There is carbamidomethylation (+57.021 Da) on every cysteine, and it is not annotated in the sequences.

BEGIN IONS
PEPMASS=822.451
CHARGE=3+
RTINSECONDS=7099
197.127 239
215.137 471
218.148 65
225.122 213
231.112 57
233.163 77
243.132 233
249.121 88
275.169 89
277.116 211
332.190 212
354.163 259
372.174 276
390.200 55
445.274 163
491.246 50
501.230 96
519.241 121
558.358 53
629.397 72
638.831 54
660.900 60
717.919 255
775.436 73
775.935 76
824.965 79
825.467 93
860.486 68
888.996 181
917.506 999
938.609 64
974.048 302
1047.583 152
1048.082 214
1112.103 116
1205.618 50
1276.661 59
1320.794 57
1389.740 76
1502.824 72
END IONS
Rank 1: EIEFIGGAVDNPERPLVAILGGAK 99%
Mods: none
Formula: C111H181N29O34
Share of listed intensity explained: 88%
Backbone bonds with an ion: 16 of 23
Observed mass: 2464.331 Da
Stretches of unproven order: E1-I2, P12-V17, A23-K24
Identified fragments: {"a2": 215.137, "y2": 218.148, "b2-18": 225.122, "b2": 243.132, "internal-EF-28": 249.121, "y3": 275.169, "internal-EF": 277.116, "y4": 332.190, "b3-18": 354.163, "b3": 372.174, "internal-IEF": 390.200, "y5": 445.274, "a4": 491.246, "b4-18": 501.230, "b4": 519.241, "y6": 558.358, "y7": 629.397, "y13(2+)": 660.900, "y14(2+)": 717.919, "y15(2+)": 775.436, "y15(2+)+i": 775.935, "y16(2+)": 824.965, "y16(2+)+i": 825.467, "y17(2+)": 860.486, "y18(2+)": 888.996, "y19(2+)": 917.506, "y20(2+)": 974.048, "y21(2+)": 1047.583, "y21(2+)+i": 1048.082, "y22(2+)": 1112.103, "y13": 1320.794}

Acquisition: Enzyme used for proteolysis: trypsin. Tandem mass spectra were obtained on Q Exactive Plus by means of HCD fragmentation.